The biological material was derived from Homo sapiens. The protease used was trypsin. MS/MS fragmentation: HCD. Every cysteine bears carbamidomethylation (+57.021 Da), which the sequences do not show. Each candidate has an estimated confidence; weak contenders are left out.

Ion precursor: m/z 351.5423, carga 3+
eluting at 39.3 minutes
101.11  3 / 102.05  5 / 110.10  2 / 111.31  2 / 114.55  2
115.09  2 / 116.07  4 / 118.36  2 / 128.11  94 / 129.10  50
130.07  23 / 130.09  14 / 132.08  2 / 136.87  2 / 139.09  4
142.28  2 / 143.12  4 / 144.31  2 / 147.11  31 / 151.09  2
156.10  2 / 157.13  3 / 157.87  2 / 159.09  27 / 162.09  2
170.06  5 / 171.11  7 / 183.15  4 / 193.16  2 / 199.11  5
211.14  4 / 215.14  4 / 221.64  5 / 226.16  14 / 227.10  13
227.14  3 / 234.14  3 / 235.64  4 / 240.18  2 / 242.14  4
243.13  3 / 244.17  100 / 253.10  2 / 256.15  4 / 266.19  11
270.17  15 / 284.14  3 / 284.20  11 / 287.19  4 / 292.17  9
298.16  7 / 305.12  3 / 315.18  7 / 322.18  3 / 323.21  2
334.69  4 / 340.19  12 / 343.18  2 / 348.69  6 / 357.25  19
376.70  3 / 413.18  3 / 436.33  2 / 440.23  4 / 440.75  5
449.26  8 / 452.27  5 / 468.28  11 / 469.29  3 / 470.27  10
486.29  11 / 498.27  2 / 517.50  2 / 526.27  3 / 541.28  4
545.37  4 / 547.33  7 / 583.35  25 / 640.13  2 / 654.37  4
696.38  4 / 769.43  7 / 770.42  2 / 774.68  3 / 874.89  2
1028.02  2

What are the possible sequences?
[Acetyl]-LKWPELPK 99%

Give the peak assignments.
101.11  Imm-K
102.05  Imm-E
128.11  a1
129.10  y1-H2O
130.09  y1-NH3
147.11  y1
156.10  b1
159.09  Imm-W
183.15  int LP-CO
199.11  int PE-CO
211.14  int LP
215.14  int EL-CO
226.16  y2-H2O
227.10  int PE
227.14  y2-NH3
235.64  b3^2
243.13  int EL
244.17  y2
256.15  int WP-CO
266.19  b2-H2O
284.14  int WP
284.20  b2
287.19  int KW-CO
292.17  y5^2
315.18  int KW
340.19  int PEL
348.69  b5^2
357.25  y3
376.70  y6-NH3^2
413.18  int WPE
440.75  y7-NH3^2
449.26  y7^2
452.27  b3-H2O
468.28  y4-H2O
470.27  b3
486.29  y4
526.27  int WPEL
583.35  y5
696.38  b5
769.43  y6

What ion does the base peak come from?
The ion observed at m/z 244.17 is y2. It represents the last 2 residues (PK), charge 1+.

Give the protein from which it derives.
Retinoid-inducible serine carboxypeptidase (SCPEP1, Q9HB40), residues 386 to 393.

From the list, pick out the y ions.
y1, y2, y3, y4, y5, y6 and y7.